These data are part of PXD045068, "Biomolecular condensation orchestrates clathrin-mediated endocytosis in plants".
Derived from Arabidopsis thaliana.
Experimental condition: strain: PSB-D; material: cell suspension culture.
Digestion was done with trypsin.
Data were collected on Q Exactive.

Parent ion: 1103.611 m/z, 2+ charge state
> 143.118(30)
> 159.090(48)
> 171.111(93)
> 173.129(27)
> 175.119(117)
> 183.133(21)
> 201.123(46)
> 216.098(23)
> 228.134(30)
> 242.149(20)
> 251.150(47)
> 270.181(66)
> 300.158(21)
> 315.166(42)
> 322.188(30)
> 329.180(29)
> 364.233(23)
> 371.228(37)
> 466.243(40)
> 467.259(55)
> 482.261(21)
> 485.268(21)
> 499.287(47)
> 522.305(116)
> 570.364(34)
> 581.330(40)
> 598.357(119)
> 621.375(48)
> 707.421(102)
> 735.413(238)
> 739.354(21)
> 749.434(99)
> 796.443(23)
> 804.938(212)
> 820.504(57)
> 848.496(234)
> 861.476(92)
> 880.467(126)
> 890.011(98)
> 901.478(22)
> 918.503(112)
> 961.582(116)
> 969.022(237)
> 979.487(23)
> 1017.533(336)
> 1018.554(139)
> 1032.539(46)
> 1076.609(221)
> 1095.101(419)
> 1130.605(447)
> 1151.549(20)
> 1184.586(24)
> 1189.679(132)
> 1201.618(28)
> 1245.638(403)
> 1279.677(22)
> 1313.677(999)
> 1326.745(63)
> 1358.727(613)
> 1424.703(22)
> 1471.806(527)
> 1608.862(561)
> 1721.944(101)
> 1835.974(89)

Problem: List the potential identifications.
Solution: AVVTNLHLLDLHMQVSLFR
Assignment confidence: confident

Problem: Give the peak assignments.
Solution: 175.119 (y1), 322.188 (y2), 522.305 (y4), 621.375 (y5), 749.434 (y6), 880.467 (y7), 1017.533 (y8), 1130.605 (y9), 1245.638 (y10), 1358.727 (y11), 1471.806 (y12), 1608.862 (y13), 804.938 (y13^2), 1721.944 (y14), 861.476 (y14^2), 1835.974 (y15), 918.503 (y15^2), 969.022 (y16^2), 1018.554 (y17^2), 171.111 (b2), 270.181 (b3), 371.228 (b4), 485.268 (b5), 598.357 (b6), 735.413 (b7), 848.496 (b8), 961.582 (b9), 1076.609 (b10), 1189.679 (b11), 1326.745 (b12), 467.259 (b5-H2O), 581.330 (b6-NH3), 143.118 (a2), 570.364 (a6), 707.421 (a7), 820.504 (a8), 1095.101 (parent-NH3^2), 173.129 (int VT-CO), 201.123 (int VT), 216.098 (int TN), 228.134 (int NL), 251.150 (int LH), 315.166 (int VTN), 329.180 (int TNL), 364.233 (int LHL), 466.243 (int TNLH)

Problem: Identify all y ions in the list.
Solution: y1, y2, y4, y5, y6, y7, y8, y9, y10, y11, y12, y13, y14, y15, y16 and y17.